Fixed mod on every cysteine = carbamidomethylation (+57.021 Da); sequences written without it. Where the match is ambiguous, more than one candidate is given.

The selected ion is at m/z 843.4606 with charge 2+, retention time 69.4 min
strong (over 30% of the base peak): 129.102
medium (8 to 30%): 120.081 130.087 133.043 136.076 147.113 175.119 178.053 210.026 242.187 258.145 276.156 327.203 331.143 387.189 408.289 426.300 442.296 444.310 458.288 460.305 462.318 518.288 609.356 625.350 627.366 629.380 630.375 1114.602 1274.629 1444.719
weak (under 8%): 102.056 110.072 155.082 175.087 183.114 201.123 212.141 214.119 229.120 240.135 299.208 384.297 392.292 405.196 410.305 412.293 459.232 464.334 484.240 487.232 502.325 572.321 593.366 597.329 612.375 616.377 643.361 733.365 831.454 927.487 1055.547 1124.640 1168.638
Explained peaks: immonium E = 102.056, y1-H2O = 129.102, y1-NH3 = 130.087, immonium C(cam) = 133.043, y1 = 147.113, b2 = 242.187, y2-H2O = 258.145, y2 = 276.156, b3 = 299.208, int(GLC) = 331.143, a4 = 384.297, y3-H2O = 387.189, y3 = 405.196, b4 = 412.293, int(PSVAE) = 484.240, y4 = 518.288, b5 = 572.321, int(PSVAEI) = 597.329, y7 = 831.454, b10 = 1055.547, y10 = 1114.602, b11 = 1168.638, y11 = 1274.629, y13 = 1444.719
Putative peptide: LKGLCPSVAEIIEEK
Estimated probability: 0.99
Competing matches: none
Mods: only the fixed ones
Calculated monoisotopic mass: 1684.9070 Da
Explained intensity: 49%
Cleavages seen: 10 of 14
From protein: Nesprin-2 (SYNE2, Q8WXH0)
Organism: Homo sapiens
Observed mass: 1684.907 Da

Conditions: Material from Homo sapiens was analysed. Conditions of this sample: material: colon tissue; method: LC-MS/MS, Q Exactive HF. Proteolysis was carried out with trypsin. Method used for fragmentation: HCD.